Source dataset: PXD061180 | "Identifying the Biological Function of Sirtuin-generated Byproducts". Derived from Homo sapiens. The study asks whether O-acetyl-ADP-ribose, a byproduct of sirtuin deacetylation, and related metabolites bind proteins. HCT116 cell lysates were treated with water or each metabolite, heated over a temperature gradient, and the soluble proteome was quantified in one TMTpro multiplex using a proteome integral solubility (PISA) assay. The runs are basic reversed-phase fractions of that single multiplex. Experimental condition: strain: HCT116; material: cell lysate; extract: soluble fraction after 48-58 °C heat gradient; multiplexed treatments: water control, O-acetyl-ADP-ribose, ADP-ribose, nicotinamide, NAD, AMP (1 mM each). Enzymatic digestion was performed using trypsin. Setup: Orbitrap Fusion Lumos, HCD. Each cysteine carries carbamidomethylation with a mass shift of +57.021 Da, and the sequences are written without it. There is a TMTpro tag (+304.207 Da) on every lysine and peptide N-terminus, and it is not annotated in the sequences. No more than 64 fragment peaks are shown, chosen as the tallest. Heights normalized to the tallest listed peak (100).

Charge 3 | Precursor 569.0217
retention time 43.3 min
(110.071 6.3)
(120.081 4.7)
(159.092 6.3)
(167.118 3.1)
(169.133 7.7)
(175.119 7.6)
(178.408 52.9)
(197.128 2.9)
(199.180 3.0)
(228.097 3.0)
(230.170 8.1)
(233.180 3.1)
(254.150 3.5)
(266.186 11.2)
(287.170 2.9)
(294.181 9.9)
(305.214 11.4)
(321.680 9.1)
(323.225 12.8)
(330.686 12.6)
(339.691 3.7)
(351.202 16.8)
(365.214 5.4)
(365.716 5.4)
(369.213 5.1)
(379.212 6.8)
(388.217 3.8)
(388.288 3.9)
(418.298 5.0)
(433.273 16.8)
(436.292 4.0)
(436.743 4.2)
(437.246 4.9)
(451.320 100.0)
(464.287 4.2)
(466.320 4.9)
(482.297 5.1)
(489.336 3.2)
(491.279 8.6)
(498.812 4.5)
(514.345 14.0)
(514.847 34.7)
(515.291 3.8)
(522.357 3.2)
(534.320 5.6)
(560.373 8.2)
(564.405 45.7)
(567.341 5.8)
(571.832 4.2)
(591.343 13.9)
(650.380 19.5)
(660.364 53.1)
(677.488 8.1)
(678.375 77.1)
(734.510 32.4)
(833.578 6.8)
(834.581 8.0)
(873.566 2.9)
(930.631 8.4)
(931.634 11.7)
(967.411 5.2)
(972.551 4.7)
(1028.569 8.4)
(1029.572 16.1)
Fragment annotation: 451.320 -> y1+, 564.405 -> y2+, 677.488 -> y3+, 734.510 -> y4+, 833.578 -> y5+, 930.631 -> y6+, 514.345 -> y7++, 433.273 -> b1+, 534.320 -> b2+, 591.343 -> b3+, 678.375 -> b4+, 1028.569 -> b8+, 660.364 -> b4-H2O+, 650.380 -> a4+, 169.133 -> internal-PV-CO, 197.128 -> internal-PV, 254.150 -> internal-PVG, 294.181 -> internal-PPV, 351.202 -> internal-PPVG, 464.287 -> internal-PPVGL, 305.214 -> whole tag
Candidate: QTGSPPVGLIK 99%
Calculated monoisotopic mass: 1704.0431 Da
Share of listed intensity explained: 58%
Cleavages seen: 10 of 10
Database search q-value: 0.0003
Specificity: one end was not made by the enzyme